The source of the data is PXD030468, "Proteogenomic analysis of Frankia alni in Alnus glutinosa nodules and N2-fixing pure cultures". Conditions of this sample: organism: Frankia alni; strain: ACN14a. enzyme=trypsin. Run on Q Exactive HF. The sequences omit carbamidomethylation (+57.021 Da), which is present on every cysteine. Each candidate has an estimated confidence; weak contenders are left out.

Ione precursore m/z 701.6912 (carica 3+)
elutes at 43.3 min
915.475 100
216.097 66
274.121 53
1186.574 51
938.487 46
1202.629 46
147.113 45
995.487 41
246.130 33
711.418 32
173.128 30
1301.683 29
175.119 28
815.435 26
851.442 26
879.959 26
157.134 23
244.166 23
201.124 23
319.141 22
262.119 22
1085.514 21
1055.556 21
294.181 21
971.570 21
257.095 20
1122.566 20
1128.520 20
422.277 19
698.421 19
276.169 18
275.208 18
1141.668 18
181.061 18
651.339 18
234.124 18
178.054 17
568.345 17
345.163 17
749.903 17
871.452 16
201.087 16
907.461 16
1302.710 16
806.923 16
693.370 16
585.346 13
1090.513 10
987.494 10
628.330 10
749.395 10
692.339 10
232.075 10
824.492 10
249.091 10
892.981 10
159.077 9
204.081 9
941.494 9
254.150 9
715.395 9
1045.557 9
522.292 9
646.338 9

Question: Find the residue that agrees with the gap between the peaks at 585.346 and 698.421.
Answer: A gap of 113.075 fits leucine or isoleucine (L/I), residue mass 113.084.

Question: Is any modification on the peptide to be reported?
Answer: No modification to report.

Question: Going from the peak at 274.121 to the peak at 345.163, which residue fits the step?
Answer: The spacing comes out at 71.042. That corresponds to alanine (A), residue mass 71.037.

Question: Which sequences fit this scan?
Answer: ICAEAEKVFNQDLYFKK, probability 99%

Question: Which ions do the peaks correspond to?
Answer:
* 915.475 = y(15)^2+
* 274.121 = b(2)
* 1202.629 = y(9)
* 147.113 = y(1)
* 995.487 = y(16)^2+
* 246.130 = a(2)
* 1301.683 = y(10)
* 815.435 = y(13)^2+
* 879.959 = y(14)^2+
* 262.119 = internal FN
* 1055.556 = y(8)
* 422.277 = y(3)
* 698.421 = y(5)
* 276.169 = internal FK
* 275.208 = y(2)
* 651.339 = y(10)^2+
* 234.124 = internal FN-CO
* 345.163 = b(3)
* 871.452 = y(14)-NH3^2+
* 201.087 = internal AE
* 806.923 = y(13)-NH3^2+
* 585.346 = y(4)
* 232.075 = internal CA
* 204.081 = internal CA-CO
* 941.494 = y(7)
* 715.395 = y(11)^2+